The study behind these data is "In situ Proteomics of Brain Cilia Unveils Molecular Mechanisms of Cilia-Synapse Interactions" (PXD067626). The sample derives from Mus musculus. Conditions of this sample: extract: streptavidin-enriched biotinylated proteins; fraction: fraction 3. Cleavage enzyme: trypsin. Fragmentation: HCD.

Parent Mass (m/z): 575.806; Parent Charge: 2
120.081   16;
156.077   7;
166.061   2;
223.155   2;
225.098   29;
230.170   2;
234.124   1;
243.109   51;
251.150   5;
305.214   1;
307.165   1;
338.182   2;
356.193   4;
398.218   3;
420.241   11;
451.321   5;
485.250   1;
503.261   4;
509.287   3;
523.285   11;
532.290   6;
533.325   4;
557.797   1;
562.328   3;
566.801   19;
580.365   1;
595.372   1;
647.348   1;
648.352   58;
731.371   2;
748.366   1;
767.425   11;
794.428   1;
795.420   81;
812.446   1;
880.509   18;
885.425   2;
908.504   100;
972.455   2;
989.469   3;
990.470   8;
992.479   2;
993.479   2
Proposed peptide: (+304.21)-DLDFLHS
ID confidence: 99%
Modifications: a TMTpro tag on the N-terminus
Chemical formula: C46[13C]7H80N10[15N]2O16
Calculated monoisotopic mass: 1149.5991 Da
Bond coverage: 6 of 6
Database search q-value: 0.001
From protein: Peripheral plasma membrane protein CASK (Cask, O70589)
Protein's organism: Mus musculus
Measured neutral mass: 1149.597 Da
Peptide ends: one end was not made by the enzyme
Order taken from the database: none
Peak assignments: {"F immonium": 120.081, "int LH-CO": 223.155, "y2-H2O": 225.098, "y2": 243.109, "int LH": 251.150, "tag ion": 305.214, "y3-H2O": 338.182, "y3": 356.193, "int FLH": 398.218, "b1": 420.241, "y4-H2O": 485.250, "y4": 503.261, "b6^2": 523.285, "b2": 533.325, "p-H2O^2": 566.801, "b3": 648.352, "y6": 731.371, "a4": 767.425, "b4": 795.420, "a5": 880.509, "b5": 908.504}